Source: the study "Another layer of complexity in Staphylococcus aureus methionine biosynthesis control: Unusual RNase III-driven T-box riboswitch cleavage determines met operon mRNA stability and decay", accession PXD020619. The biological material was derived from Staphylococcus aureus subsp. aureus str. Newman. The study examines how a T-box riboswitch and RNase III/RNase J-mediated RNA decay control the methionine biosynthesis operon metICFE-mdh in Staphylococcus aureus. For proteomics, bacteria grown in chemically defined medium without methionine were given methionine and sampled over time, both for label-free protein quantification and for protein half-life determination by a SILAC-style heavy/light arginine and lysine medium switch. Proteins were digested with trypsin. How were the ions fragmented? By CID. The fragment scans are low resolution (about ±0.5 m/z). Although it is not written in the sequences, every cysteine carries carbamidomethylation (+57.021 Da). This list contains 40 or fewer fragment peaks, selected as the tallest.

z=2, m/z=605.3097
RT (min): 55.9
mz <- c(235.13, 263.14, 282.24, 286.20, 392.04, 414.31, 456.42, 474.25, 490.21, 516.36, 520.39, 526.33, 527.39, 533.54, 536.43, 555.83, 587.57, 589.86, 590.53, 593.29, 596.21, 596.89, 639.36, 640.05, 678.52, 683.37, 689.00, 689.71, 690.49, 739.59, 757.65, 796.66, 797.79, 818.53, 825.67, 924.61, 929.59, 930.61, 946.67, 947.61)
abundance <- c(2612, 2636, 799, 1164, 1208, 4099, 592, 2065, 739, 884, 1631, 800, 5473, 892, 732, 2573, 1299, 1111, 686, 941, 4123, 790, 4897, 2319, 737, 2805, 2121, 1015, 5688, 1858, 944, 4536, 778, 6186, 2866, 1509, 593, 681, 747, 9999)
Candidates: {"VYEQYIQTR(+10)": 0.99}
Calculated mass: 1208.6065 Da | Mass error: -1.4 ppm | Bonds covered: 7 of 8 | Precursor neutral mass: 1208.605 Da
Assigned peaks: 235.13 = a2+, 263.14 = b2+, 286.20 = y2+, 392.04 = b3+, 414.31 = y3+, 474.25 = y7++, 520.39 = b4+, 527.39 = y4+, 555.83 = y8++, 596.21 = prec-H2O++, 683.37 = b5+, 690.49 = y5+, 796.66 = b6+, 797.79 = b6+ 13C, 818.53 = y6+, 924.61 = b7+, 929.59 = y7-H2O+, 930.61 = y7-NH3+, 947.61 = y7+